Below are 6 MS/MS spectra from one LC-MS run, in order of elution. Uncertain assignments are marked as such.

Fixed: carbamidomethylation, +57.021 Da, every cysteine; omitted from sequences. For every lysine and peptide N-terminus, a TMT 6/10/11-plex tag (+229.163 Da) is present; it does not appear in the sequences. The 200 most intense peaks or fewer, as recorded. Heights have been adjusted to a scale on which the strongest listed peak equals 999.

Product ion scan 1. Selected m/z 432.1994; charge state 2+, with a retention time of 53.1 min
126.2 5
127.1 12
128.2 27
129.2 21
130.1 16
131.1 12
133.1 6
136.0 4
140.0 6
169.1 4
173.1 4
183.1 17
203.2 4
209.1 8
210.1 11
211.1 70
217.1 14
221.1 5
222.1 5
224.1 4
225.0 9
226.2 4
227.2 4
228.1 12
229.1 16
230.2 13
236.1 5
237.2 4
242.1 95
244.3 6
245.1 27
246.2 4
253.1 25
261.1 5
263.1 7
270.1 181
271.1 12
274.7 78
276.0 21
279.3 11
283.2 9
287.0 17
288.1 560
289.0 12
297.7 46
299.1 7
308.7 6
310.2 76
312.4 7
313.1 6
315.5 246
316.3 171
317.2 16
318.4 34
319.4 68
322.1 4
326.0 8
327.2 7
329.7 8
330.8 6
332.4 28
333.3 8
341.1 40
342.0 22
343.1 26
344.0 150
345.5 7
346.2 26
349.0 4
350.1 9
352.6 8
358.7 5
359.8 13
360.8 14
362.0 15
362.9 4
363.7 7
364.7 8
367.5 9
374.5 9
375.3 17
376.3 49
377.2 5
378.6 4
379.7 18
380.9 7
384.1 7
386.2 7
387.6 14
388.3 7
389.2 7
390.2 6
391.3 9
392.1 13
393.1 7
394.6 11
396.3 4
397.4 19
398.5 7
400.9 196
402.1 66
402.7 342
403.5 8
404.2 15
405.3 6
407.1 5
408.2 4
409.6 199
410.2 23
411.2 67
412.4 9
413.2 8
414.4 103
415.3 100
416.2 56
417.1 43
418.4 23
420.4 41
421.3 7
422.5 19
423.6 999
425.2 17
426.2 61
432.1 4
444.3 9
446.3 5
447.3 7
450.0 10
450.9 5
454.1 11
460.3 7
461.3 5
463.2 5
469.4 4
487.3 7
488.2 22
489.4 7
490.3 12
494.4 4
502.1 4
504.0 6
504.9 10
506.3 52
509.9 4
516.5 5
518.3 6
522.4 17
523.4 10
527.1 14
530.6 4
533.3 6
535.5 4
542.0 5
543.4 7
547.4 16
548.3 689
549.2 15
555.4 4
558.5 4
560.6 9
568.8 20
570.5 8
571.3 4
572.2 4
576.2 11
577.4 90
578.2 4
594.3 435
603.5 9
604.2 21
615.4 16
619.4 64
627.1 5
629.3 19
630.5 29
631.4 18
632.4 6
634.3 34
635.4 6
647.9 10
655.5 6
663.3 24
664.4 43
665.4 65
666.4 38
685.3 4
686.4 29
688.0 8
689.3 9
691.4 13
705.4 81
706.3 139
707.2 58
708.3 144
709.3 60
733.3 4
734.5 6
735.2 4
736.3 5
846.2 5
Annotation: no assignments
Likeliest peptide: none found

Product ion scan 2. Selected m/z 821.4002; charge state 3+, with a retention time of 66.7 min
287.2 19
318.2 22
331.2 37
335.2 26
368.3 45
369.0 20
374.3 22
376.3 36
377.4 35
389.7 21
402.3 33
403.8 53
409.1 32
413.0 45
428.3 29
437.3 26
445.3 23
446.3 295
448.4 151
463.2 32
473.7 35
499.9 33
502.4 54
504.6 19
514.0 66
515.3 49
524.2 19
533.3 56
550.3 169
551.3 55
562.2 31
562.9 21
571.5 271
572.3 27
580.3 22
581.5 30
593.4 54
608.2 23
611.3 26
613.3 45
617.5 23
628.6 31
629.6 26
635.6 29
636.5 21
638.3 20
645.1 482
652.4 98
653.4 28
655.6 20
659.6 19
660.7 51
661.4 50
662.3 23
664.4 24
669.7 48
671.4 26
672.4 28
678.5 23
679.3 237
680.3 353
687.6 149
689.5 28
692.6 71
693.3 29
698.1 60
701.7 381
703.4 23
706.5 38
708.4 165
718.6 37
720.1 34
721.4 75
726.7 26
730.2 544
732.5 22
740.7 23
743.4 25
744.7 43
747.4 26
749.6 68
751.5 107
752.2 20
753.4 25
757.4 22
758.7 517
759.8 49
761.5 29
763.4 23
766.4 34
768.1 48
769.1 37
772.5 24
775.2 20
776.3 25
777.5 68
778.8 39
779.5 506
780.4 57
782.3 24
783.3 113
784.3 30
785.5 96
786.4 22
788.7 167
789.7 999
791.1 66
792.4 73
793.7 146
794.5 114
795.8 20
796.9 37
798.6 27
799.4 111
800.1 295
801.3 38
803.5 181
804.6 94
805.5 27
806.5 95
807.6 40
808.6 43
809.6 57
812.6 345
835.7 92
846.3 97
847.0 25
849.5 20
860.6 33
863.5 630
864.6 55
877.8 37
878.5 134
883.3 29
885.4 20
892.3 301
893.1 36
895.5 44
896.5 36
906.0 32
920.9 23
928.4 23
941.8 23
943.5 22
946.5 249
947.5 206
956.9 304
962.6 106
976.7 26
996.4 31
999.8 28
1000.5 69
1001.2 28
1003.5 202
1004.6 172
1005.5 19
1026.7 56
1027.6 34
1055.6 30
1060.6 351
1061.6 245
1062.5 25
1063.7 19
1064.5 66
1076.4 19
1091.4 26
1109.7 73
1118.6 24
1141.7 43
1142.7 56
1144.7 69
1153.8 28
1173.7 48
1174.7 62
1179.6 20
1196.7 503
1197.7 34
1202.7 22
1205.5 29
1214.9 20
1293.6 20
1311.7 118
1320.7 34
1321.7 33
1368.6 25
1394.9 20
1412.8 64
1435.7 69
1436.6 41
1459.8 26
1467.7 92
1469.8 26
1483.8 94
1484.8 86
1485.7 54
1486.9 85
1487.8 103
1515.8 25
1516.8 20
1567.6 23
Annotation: no assignments
Likeliest peptide: unidentified

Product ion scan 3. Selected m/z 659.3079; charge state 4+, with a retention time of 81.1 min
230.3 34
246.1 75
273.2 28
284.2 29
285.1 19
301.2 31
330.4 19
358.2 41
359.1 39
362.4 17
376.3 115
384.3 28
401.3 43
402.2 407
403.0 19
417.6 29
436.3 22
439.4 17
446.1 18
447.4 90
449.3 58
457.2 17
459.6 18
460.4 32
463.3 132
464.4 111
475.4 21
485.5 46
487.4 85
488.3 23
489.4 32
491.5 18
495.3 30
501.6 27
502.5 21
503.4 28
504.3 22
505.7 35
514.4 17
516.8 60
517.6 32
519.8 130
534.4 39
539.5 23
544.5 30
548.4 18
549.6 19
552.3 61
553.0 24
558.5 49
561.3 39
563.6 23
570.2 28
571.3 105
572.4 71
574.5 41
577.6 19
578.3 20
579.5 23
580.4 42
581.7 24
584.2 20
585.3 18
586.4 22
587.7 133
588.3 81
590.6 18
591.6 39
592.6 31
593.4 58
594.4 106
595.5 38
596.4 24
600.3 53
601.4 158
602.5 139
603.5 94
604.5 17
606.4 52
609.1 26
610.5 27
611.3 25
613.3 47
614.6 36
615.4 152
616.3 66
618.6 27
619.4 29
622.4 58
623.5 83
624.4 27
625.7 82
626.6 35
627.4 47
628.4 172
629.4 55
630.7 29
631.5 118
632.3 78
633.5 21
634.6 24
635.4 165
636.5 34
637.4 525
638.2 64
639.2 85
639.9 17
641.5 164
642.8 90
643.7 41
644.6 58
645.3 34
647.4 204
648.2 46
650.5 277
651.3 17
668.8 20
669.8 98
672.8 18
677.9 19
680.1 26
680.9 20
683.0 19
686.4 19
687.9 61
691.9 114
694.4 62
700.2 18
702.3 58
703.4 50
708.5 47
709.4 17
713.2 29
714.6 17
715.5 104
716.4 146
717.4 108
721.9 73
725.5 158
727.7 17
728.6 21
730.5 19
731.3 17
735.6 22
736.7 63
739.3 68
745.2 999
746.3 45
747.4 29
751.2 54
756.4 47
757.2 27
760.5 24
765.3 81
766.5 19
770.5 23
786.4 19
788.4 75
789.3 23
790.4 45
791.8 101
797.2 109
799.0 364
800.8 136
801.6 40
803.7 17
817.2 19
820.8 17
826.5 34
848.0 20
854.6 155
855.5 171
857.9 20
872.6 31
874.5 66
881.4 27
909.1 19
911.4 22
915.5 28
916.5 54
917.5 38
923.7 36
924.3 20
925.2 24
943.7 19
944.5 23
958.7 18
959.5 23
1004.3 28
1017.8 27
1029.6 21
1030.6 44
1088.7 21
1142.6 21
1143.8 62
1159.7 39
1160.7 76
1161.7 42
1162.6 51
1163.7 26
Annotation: no assignments
Likeliest peptide: no peptide assigned

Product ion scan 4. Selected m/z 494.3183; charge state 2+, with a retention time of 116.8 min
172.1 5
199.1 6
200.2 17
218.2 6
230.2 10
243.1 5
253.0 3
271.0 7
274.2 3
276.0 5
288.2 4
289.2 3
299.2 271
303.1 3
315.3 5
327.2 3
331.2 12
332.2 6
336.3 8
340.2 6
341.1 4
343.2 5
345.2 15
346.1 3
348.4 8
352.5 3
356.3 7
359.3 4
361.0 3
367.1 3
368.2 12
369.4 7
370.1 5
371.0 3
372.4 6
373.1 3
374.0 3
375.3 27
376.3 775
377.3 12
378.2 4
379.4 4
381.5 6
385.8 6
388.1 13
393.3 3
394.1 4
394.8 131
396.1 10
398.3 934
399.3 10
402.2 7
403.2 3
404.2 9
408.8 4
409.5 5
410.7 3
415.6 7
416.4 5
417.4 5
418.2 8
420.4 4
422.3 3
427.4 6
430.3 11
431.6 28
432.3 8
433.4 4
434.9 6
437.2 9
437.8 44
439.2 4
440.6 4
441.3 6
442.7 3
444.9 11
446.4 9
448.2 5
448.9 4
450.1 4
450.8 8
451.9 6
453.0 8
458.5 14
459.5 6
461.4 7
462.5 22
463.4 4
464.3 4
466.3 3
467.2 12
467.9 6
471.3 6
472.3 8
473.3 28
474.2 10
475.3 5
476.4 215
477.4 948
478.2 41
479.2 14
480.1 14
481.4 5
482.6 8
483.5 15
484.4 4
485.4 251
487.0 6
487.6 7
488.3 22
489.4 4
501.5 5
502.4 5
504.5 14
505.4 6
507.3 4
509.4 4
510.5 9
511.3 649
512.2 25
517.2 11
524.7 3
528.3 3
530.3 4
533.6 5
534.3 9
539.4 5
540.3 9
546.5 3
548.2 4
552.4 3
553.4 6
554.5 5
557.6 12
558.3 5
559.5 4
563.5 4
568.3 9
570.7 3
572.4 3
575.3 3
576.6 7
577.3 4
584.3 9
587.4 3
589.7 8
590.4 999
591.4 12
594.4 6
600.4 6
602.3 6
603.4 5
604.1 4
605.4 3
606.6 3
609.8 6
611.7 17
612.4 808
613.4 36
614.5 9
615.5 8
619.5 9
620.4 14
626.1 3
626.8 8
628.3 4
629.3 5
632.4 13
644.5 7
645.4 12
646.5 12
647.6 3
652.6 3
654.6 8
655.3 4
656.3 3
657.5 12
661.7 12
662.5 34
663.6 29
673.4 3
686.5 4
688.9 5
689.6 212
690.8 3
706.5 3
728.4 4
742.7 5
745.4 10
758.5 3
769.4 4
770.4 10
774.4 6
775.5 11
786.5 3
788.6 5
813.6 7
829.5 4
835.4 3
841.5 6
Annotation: no assignments
Likeliest peptide: unassigned

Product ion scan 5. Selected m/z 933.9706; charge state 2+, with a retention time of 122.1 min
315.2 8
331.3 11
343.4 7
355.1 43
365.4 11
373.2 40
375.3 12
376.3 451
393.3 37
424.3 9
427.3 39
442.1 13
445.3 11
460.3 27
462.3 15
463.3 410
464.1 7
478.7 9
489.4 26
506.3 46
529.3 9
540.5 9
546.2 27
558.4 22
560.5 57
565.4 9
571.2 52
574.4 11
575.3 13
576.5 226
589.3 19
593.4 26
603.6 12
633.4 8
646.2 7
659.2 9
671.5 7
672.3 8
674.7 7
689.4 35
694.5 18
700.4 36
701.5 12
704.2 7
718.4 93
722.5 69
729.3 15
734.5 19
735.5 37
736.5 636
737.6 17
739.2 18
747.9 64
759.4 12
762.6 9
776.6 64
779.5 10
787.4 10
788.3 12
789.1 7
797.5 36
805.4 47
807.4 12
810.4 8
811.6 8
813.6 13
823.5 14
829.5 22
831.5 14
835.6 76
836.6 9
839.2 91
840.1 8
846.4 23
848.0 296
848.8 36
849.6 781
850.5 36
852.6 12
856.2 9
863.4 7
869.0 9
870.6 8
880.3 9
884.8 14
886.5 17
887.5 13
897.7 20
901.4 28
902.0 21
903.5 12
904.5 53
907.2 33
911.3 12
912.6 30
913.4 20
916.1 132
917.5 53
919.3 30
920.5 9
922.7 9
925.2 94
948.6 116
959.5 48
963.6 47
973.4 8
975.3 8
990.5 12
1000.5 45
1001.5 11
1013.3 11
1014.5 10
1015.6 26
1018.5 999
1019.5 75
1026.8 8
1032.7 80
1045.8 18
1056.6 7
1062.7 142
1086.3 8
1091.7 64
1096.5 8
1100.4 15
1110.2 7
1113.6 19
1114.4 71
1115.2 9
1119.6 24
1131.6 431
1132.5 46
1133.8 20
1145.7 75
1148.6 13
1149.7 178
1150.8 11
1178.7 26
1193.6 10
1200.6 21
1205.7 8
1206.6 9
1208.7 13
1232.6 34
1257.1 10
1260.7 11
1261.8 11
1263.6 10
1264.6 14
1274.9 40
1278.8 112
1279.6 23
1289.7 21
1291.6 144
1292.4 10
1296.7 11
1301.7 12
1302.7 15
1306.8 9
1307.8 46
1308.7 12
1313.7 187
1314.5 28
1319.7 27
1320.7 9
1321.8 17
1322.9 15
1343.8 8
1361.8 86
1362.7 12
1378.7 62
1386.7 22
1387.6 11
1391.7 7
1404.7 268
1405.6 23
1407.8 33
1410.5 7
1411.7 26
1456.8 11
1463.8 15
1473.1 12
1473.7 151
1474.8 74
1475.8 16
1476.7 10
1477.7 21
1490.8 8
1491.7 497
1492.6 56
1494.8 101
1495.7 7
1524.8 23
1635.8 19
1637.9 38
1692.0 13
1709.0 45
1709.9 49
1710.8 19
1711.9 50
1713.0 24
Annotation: no assignments
Likeliest peptide: unknown

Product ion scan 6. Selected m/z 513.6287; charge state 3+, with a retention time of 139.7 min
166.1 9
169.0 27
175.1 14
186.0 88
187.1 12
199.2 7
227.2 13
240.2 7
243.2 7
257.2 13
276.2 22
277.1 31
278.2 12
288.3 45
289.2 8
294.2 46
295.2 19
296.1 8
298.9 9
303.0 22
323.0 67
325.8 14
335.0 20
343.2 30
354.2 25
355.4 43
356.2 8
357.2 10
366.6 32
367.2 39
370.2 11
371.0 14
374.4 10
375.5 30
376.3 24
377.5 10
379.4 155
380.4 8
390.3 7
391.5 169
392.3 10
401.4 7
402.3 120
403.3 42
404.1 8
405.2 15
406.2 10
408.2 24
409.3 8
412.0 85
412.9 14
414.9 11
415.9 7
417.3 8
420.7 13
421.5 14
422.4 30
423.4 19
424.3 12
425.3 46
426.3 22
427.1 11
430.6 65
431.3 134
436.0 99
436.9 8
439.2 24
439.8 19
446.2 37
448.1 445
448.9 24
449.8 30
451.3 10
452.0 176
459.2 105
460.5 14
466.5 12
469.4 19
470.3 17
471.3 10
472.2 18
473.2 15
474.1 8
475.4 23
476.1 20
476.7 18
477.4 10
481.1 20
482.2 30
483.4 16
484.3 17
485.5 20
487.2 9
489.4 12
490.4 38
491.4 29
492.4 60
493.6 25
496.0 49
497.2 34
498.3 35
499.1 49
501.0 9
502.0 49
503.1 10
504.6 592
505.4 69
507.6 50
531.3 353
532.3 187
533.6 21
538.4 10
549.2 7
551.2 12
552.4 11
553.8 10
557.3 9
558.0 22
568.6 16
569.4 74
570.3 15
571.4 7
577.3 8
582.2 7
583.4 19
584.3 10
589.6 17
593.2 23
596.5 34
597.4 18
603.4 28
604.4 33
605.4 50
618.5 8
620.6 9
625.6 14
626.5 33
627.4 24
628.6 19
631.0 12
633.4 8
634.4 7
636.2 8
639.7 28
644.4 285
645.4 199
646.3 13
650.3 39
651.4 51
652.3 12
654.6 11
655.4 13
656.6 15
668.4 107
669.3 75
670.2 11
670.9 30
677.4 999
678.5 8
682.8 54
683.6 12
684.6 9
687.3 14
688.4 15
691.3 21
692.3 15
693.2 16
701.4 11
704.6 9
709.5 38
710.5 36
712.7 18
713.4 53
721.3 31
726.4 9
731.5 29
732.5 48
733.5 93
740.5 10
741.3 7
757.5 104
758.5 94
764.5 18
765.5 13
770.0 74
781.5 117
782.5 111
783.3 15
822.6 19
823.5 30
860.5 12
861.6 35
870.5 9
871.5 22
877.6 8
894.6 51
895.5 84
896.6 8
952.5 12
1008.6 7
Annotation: no assignments
Likeliest peptide: no peptide assigned

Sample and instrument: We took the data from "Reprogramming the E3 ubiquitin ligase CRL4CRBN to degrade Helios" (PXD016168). The sample was taken from Homo sapiens. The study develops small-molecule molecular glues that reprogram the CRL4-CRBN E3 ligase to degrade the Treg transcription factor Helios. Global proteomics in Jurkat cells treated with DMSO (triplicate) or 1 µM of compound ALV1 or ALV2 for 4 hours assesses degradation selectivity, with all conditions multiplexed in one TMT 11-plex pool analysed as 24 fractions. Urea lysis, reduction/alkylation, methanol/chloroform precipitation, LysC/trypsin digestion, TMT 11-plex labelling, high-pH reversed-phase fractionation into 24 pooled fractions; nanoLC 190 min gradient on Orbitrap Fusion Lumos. Experimental condition: run type: fraction series; strain: Jurkat; material: cells; health: T-cell acute lymphoblastic leukemia cell line; time: 4 hours; tmt channels: vehicle (DMSO) x3, ALV1 1 µM, ALV2 1 µM; fraction: 10. Protease used: trypsin. Which instrument and fragmentation? Orbitrap Fusion Lumos and CID. Fragment tolerance: 0.5 m/z.